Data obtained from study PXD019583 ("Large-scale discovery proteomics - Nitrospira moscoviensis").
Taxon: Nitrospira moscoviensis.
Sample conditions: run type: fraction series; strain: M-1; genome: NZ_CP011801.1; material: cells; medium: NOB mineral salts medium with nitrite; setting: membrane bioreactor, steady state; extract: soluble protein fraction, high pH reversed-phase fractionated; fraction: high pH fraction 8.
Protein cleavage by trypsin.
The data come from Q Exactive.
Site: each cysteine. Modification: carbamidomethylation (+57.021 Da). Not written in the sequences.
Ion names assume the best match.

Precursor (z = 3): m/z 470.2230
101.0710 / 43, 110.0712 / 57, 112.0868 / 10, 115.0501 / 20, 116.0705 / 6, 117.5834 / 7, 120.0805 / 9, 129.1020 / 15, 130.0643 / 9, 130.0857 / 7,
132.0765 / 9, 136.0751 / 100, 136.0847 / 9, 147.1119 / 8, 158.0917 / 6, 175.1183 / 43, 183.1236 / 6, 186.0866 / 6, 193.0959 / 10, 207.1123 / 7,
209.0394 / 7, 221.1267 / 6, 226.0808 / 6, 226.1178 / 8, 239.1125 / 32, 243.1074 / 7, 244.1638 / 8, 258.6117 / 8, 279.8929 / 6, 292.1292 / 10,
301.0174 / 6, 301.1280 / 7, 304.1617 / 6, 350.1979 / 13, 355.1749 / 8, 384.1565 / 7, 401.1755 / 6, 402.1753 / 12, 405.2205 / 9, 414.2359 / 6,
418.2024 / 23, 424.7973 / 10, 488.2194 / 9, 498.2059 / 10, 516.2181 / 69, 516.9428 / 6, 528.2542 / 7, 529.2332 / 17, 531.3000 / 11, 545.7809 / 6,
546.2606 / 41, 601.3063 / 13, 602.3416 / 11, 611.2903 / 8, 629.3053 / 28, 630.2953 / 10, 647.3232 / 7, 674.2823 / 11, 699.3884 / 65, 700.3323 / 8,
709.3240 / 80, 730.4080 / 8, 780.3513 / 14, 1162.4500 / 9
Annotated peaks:
y(1)	175.1183
y(2)	304.1617
y(3)	418.2024
y(4)	546.2606
y(5)	709.3240
b(2)	239.1125
b(3)	402.1753
b(4)	516.2181
b(4) 2+	258.6117
b(5)	629.3053
b(6)	700.3323
y(1)-NH3	158.0917
y(3)-NH3	401.1755
y(4)-H2O	528.2542
y(4)-NH3	529.2332
b(4)-H2O	498.2059
b(5)-H2O	611.2903
a(4)	488.2194
a(5)	601.3063
internal QN	243.1074
internal YQ	292.1292
immonium Q	101.0710
immonium H	110.0712
immonium R-NH3	112.0868
immonium Y	136.0751
Sequence: HTYNLAYQNER (very strong)
Mods: none | Mass error: -4.2 ppm | Matched intensity: 62% | Backbone bonds with an ion: 9 of 10 | Source protein: Methyltransferase type 11 domain-containing protein (NITMOv2_3496, A0A0K2GG07) | Species: Nitrospira moscoviensis